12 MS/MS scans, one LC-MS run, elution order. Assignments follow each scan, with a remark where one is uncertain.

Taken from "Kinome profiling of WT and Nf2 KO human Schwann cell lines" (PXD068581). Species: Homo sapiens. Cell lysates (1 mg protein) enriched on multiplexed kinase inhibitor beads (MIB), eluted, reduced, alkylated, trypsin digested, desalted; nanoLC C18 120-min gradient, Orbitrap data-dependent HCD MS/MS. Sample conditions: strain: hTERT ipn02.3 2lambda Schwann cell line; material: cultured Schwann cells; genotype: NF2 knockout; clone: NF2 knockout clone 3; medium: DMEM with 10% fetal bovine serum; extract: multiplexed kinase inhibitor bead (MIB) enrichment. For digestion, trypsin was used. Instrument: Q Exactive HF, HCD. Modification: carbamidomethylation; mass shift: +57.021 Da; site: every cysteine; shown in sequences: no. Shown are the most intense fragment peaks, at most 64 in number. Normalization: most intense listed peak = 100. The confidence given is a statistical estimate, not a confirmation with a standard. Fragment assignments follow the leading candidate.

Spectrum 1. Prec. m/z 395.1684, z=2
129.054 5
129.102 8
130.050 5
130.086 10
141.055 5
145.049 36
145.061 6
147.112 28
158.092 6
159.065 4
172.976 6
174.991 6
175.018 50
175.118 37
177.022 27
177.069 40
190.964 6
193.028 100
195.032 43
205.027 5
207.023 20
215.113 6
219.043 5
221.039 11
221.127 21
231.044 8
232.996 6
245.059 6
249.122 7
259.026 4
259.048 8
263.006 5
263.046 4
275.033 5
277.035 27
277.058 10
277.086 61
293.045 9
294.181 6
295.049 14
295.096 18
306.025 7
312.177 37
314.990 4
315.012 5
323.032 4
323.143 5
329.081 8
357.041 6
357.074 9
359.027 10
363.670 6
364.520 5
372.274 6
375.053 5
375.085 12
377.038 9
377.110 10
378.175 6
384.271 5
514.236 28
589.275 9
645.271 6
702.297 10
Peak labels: y1 (175.118) | y2 (312.177) | y4 (514.236) | y5 (645.271) | y5 2+ (323.143) | y6 (702.297) | b2 (145.061) | y1-NH3 (158.092)
Peptide candidates:
  SGMSDHR [leaning]
Observed mass: 788.322 Da

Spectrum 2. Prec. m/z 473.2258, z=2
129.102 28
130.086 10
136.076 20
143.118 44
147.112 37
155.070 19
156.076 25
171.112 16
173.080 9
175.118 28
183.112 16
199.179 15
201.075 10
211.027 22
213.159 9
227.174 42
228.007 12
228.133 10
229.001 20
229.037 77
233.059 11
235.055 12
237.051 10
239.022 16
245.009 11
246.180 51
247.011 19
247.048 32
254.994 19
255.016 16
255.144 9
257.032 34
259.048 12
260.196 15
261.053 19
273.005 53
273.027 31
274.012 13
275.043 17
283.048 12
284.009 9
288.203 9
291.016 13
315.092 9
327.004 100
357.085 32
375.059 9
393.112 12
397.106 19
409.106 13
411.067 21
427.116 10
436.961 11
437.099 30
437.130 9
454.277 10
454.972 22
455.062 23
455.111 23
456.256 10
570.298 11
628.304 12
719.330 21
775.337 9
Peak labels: y1 (156.076) | y6 (628.304) | y7 (775.337) | b2 (171.112) | b7 (719.330) | a2 (143.118)
Peptide candidates:
  AVM(+15.99)SNLSAH [tentative]
Observed mass: 944.437 Da

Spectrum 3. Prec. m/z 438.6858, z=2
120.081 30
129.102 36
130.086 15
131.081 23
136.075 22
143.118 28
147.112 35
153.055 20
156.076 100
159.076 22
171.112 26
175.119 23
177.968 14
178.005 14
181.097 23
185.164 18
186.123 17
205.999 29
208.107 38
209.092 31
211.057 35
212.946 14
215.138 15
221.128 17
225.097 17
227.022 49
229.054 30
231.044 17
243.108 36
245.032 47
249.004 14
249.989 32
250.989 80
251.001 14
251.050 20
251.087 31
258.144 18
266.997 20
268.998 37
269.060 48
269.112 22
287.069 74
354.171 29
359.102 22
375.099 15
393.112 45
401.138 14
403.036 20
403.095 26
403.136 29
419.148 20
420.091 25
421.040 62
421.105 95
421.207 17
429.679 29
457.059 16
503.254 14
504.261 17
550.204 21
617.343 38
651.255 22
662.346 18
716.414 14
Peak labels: y1 (156.076) | y2 (243.108) | y3 (403.136) | y4 (550.204) | y5 (651.255) | y2-H2O (225.097) | b2-H2O (208.107) | b2-NH3 (209.092) | precursor-H2O 2+ (429.679) | immonium F (120.081)
Peptide candidates:
  QPTFCSH [confident]
Bond coverage: 5 of 6; Observed mass: 875.357 Da; Peptide ends: one end was not made by the enzyme

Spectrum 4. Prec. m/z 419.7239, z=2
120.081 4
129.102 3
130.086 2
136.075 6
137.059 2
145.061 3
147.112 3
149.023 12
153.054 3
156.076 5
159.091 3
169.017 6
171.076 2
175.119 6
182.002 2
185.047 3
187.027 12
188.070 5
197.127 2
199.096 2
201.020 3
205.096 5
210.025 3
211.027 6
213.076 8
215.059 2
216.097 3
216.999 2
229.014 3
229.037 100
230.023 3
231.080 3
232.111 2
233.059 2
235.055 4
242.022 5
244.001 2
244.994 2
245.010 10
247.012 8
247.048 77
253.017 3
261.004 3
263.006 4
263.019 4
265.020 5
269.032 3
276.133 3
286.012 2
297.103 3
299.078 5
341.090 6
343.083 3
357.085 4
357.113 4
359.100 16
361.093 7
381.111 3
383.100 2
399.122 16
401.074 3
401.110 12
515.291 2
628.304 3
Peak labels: no ion series assigned
Peptide candidates: unassigned
Observed mass: 837.433 Da

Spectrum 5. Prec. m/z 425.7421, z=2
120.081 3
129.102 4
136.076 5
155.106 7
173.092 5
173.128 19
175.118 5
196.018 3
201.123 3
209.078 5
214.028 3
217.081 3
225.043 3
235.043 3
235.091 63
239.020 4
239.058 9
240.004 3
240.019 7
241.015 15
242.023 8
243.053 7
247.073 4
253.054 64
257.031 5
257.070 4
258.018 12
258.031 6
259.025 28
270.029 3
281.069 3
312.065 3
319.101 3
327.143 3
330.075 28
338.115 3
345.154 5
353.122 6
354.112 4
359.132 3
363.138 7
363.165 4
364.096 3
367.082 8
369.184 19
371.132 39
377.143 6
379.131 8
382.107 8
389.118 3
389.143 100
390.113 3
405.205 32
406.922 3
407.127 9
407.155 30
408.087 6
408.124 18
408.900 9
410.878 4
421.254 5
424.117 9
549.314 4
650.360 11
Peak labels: y1 (175.118) | y3 (421.254) | y4 (549.314) | y5 (650.360) | b2 (201.123) | a2 (173.128) | immonium F (120.081)
Peptide candidates:
  SLTQFVR [tentative]
Observed mass: 849.470 Da

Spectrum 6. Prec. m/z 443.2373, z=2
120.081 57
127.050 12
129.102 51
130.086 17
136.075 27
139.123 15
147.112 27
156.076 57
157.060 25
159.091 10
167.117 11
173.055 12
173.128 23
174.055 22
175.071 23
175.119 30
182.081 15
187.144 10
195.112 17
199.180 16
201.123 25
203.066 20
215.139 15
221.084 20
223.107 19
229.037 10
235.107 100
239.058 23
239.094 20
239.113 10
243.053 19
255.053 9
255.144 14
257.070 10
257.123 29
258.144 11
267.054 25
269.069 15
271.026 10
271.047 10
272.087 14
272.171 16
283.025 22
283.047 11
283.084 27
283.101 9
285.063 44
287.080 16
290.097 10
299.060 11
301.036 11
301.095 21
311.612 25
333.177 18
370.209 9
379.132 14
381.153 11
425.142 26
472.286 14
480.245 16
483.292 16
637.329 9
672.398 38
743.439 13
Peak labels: y1 (156.076) | y2 (257.123) | y3 (370.209) | y4 (483.292) | b2 (203.066) | b3 (290.097) | y2-H2O (239.113) | b3-H2O (272.087) | a2 (175.071)
Peptide candidates:
  SDSILLTH [fairly confident]
Bond coverage: 6 of 7; Organism: Homo sapiens; Observed mass: 884.460 Da; Peptide ends: one end was not made by the enzyme

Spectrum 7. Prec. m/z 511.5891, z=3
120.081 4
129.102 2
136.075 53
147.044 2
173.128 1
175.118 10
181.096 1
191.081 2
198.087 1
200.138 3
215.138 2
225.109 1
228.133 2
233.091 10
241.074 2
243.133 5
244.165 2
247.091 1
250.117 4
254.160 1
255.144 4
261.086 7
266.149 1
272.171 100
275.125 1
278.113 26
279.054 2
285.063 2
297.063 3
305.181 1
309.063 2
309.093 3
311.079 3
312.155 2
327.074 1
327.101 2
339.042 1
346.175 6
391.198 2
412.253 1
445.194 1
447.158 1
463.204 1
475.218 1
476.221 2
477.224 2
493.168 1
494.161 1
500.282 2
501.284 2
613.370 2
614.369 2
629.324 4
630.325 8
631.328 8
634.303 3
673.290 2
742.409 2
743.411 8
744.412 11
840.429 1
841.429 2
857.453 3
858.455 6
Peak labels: no ion series assigned
Peptide candidates: none found
Observed mass: 1531.745 Da

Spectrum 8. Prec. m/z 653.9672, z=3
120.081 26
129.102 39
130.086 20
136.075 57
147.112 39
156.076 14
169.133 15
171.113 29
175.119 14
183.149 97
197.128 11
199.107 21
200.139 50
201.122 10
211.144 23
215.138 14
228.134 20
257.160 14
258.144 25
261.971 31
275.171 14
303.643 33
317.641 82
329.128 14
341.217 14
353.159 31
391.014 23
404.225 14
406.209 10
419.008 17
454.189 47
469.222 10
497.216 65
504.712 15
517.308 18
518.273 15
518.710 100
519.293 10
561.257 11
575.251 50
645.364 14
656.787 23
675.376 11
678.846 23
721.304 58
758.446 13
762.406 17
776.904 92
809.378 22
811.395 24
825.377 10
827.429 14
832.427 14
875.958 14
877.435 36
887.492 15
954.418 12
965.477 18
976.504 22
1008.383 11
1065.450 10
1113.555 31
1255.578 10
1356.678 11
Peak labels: no ion series assigned
Peptide candidates: unidentified
Observed mass: 1958.880 Da

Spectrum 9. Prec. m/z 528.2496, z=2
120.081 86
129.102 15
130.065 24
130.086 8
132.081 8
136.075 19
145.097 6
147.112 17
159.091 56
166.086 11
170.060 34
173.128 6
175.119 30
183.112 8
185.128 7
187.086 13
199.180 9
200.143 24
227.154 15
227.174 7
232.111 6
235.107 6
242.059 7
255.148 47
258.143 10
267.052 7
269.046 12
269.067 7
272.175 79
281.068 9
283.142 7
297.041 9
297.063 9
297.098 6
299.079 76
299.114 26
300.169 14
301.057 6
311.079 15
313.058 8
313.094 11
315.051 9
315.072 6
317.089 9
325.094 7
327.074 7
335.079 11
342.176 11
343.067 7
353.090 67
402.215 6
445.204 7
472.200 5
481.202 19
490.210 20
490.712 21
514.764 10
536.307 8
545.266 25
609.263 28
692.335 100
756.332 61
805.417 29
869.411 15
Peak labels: y1 (175.119) | y5 (609.263) | y6 (756.332) | y7 (869.411) | b2 (300.169) | y5-CH4SO (545.266) | y6-CH4SO (692.335) | y7-CH4SO (805.417) | a2 (272.175) | immonium F (120.081) | immonium W (159.091)
Peptide candidates:
  WLFGTM(+15.99)ER [leaning]
Observed mass: 1054.485 Da

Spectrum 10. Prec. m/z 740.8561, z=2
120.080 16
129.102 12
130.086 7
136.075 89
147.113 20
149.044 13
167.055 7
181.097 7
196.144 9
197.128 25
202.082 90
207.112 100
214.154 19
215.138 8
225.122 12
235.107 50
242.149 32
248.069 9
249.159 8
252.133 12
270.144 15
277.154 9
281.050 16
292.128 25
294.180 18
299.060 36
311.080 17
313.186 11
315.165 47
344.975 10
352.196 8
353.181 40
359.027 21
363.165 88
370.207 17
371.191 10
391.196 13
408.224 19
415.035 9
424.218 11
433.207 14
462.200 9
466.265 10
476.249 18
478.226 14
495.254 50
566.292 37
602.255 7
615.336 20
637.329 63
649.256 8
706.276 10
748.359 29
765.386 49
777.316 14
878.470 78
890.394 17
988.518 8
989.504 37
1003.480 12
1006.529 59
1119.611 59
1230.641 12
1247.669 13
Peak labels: y5 (649.256) | y6 (706.276) | y7 (777.316) | y8 (890.394) | y9 (1003.480) | b2 (202.082) | b3 (315.165) | b4 (478.226) | b9-H2O 2+ (476.249) | immonium Y (136.075)
Peptide candidates:
  SNLYILAGHENSY [confident]
Bond coverage: 7 of 12; Observed mass: 1479.698 Da; Peptide ends: one end was not made by the enzyme

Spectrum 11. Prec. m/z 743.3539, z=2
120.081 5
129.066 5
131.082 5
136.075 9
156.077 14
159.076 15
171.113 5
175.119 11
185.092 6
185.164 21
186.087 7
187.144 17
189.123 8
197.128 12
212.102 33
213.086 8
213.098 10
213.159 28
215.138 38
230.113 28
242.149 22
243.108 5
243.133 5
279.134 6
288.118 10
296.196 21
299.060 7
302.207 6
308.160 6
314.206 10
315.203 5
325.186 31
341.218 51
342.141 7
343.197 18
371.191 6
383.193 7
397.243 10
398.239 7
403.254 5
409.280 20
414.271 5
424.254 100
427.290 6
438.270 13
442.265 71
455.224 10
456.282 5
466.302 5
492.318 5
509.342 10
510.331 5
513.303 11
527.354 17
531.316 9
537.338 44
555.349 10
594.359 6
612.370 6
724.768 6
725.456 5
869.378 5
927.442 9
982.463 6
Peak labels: y1 (156.077) | y2 (213.098) | y3 (342.141) | y4 (455.224) | y8 (927.442) | b2 (159.076) | b3 (288.118) | a2 (131.082)
Peptide candidates:
  TGETGIEETILEGH [fairly confident]
Bond coverage: 7 of 13; Organism: Homo sapiens; Observed mass: 1484.693 Da; Peptide ends: one end was not made by the enzyme

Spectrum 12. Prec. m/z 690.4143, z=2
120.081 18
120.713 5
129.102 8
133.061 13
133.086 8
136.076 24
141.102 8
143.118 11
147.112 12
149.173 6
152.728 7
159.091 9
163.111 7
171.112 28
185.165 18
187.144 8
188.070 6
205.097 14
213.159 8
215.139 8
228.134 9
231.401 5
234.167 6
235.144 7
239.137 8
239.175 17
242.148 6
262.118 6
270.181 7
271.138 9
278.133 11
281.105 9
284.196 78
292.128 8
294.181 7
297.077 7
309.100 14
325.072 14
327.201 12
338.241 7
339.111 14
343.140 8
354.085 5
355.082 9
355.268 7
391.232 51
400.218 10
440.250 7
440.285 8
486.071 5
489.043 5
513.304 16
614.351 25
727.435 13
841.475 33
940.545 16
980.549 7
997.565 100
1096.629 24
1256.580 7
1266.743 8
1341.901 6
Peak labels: y1 (147.112) | y4 (400.218) | y5 (513.304) | y6 (614.351) | y7 (727.435) | y8 (841.475) | y9 (940.545) | y10 (997.565) | y11 (1096.629) | y13 (1266.743) | b2 (171.112) | b3 (284.196) | b5 (440.285) | y1-H2O (129.102) | a2 (143.118) | internal-LV-CO (185.165) | internal-LT-CO (187.144) | internal-LV (213.159) | internal-LT (215.139) | internal-NL (228.134) | internal-GLV (270.181) | internal-GVN (271.138) | internal-VNL (327.201)
Peptide candidates:
  LGLVGVNLTLD(-18.01)GVK [fairly confident]
Bond coverage: 11 of 13; Organism: Homo sapiens; Observed mass: 1378.814 Da